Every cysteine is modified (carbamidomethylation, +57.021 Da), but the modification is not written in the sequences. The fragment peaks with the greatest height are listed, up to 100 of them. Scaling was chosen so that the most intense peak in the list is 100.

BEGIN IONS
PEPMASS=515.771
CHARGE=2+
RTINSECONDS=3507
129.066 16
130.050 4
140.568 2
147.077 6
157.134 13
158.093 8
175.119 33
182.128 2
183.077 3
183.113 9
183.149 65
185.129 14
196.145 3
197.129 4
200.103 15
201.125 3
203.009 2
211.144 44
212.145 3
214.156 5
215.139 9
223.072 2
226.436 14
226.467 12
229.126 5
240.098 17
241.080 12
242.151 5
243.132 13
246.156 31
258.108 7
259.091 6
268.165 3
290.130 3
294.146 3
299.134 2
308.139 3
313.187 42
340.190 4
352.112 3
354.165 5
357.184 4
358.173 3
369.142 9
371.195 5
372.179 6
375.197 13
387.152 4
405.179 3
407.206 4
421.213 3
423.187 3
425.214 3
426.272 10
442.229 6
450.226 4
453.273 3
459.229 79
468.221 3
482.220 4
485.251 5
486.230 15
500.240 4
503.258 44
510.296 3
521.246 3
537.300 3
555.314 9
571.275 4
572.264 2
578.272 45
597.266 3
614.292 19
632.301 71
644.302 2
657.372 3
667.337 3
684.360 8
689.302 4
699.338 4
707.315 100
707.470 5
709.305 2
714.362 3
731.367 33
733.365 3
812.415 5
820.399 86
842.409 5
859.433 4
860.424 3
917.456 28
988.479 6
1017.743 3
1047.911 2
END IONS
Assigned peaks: 158.093 y1-NH3; 175.119 y1; 183.149 a2; 211.144 b2; 215.139 int LE-CO; 243.132 int LE; 340.190 int PLE; 354.165 y6++; 407.206 y3; 450.226 y8-H2O++; 453.273 b4; 459.229 y8++; 510.296 b5; 521.246 y4; 578.272 y5; 689.302 y6-H2O; 707.315 y6; 820.399 y7; 917.456 y8
Rank 1: LPLEGNTMR
Estimated confidence: 99%
Mods: none | Molecular formula: C43H75N13O14S | Calculated monoisotopic mass: 1029.5277 Da | Share of listed intensity explained: 46% | Backbone bonds with an ion: 7 of 8 | Source protein: Nidogen-1 (NID1, P14543) | Species: Homo sapiens | Order not fixed by the main ion series: T7-M8
Likely interfering peptide: IAQLEEQVEQEAR/3 at m/z 514.93, with 185.129 b2; 246.156 y2; 313.187 b3; 375.197 y3; 426.272 b4; 503.258 y4; 555.314 b5; 632.301 y5; 684.360 b6; 731.367 y6; 812.415 b7; 859.433 y7

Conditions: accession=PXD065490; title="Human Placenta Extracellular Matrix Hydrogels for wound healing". The sample comes from Homo sapiens. Peptides were produced with trypsin as the protease. MS/MS acquired on Orbitrap Exploris 480.